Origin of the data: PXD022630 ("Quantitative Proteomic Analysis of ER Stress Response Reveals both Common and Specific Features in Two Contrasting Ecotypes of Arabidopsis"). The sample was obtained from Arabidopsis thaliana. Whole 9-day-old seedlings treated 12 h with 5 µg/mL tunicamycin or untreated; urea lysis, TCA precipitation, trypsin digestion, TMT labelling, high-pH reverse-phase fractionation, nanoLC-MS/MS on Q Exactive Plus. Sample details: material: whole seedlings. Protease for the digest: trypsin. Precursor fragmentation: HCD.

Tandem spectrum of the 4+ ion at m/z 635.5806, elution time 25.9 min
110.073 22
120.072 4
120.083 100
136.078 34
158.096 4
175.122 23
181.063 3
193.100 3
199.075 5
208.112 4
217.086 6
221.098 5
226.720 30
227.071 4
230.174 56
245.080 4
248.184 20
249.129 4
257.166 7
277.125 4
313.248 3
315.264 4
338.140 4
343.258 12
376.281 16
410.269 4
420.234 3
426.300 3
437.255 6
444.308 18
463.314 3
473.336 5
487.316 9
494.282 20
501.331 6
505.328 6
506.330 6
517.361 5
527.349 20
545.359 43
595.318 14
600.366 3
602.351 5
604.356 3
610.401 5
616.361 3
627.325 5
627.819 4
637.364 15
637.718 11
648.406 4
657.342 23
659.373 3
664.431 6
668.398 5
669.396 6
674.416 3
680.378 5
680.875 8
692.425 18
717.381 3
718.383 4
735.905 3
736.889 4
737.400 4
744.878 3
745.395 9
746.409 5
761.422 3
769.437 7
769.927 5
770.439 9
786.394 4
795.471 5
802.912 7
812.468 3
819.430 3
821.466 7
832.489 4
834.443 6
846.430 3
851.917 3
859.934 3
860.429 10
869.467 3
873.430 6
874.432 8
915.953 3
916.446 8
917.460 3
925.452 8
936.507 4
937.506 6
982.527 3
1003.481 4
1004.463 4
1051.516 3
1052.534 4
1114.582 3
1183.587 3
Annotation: 175.122 = y1 +R, 437.255 = y3 +YV, 494.282 = y4 +G, 657.342 = y5 +Y, 786.394 = y6 +E, 873.430 = y7 +S, 680.378 = y9++ +K[TMT6plex]E, 744.878 = y10++ +E, 859.934 = y12++ +DD, 343.258 = b1 +[TMT6plex]-L, 444.308 = b2 +T, 545.359 = b3 +T, 692.425 = b4 +F, 821.466 = b5 +E, 936.507 = b6 +D, 1051.516 = b7 +D, 769.437 = b9++ +EK[TMT6plex], 158.096 = y1-NH3, 257.166 = y2-NH3, 420.234 = y3-NH3, 735.905 = y10-H2O++, 915.953 = y13-NH3++, 426.300 = b2-H2O, 527.349 = b3-H2O, 674.416 = b4-H2O, 315.264 = a1, 517.361 = a3, 664.431 = a4, 193.100 = YG-CO internal, 199.075 = ES-H2O internal, 217.086 = ES internal, 221.098 = YG internal, 227.071 = ED-H2O internal, 245.080 = ED internal, 249.129 = TF internal, 277.125 = FE internal, 487.316 = EK[TMT6plex] internal, 602.351 = DEK[TMT6plex] internal, 616.361 = EK[TMT6plex]E internal, 717.381 = DDEK[TMT6plex] internal, 120.083 = Imm-F, 136.078 = Imm-Y, 230.174 = whole tag, 680.875 = y9++ isotope, 769.927 = b9++ isotope, 770.439 = b9++ 2nd isotope, 916.446 = y13-NH3++ isotope
Candidate peptides:
  [TMT6plex]-LTTFEDDEK[TMT6plex]ESEYGYVR, 0.99
Chemical formula: C107[13C]8H173N23[15N]2O39; Theoretical neutral mass: 2538.2532 Da; Error: +15.8 ppm; Explained intensity: 62%; Bond coverage: 15 of 16; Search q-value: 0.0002; Protein: V-type proton ATPase catalytic subunit A (VHA-A, O23654); Protein positions: 9-25; Taxon: Arabidopsis thaliana; Neutral mass: 2538.293 Da